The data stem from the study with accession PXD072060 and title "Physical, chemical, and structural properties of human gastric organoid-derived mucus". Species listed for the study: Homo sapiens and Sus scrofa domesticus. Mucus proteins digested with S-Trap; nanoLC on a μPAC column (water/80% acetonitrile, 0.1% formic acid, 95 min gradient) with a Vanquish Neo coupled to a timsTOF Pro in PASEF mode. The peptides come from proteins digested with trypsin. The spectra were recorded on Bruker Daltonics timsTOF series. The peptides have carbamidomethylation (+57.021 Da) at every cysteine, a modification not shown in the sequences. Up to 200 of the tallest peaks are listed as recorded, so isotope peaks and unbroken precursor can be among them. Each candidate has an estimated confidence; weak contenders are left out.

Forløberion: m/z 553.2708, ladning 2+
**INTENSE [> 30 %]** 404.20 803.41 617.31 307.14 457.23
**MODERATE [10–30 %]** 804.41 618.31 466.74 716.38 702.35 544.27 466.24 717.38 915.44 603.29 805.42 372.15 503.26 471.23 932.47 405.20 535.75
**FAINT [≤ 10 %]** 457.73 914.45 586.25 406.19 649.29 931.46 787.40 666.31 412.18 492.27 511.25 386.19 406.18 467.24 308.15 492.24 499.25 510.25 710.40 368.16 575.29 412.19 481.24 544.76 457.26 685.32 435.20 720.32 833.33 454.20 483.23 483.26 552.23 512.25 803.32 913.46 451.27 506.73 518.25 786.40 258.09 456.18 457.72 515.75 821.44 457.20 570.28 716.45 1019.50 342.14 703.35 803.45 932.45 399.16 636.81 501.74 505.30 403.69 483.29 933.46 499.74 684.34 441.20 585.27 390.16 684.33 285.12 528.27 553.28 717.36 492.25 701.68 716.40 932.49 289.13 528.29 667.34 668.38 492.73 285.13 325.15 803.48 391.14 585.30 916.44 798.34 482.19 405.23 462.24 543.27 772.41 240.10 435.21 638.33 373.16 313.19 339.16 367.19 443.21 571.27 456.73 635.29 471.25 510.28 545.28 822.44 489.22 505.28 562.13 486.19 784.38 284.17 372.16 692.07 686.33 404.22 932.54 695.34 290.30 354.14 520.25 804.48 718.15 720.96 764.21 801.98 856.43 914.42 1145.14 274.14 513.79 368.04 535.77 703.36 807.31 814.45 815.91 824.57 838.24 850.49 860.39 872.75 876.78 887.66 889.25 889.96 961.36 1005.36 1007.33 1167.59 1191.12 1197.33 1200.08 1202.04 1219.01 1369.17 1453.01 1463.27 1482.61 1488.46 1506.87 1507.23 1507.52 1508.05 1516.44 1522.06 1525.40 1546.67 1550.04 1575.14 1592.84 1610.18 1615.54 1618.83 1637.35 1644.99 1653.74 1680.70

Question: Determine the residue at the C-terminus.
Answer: Lysine, K.

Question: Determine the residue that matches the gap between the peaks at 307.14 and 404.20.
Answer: A difference of 97.06 is observed; it matches proline (P), residue mass 97.05.

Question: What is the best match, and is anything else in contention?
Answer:
1. SSQSVNVPCK 99%

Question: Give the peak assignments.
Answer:
b3-H2O	285.12
y2-H2O	289.13
y2	307.14
y2 iso1	308.15
int VNV	313.19
b4-H2O	372.15
y3-H2O	386.19
b4	390.16
y3	404.20
y3 iso1	405.20
y8-H2O++	457.23
y8-NH3++	457.72
y8-H2O++ iso1	457.73
y8++	466.24
y8++ iso1	466.74
b5-H2O	471.23
b5	489.22
y4	503.26
precursor-H2O++	544.27
precursor-H2O++ iso1	544.76
b6-H2O	585.27
b6-NH3	586.25
y5	617.31
y5 iso1	618.31
b7-H2O	684.33
b7-NH3	685.32
b7-NH3 iso1	686.33
b7	702.35
y6	716.38
y7-NH3	786.40
y7	803.41
y7 iso1	804.41
y7 iso2	805.42
y8-H2O	913.46
y8-NH3	914.45
y8	931.46

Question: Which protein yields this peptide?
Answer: IgM (A0A480QMR6, Sus scrofa), residues 130 to 139; it is shared, with other genes numbering 6.

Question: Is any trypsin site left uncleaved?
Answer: No, none.

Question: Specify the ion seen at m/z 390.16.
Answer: mz=390.16; ion=b4; description=the first 4 residues (SSQS), charge 1+

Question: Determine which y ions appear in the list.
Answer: y2, y3, y4, y5, y6, y7 and y8.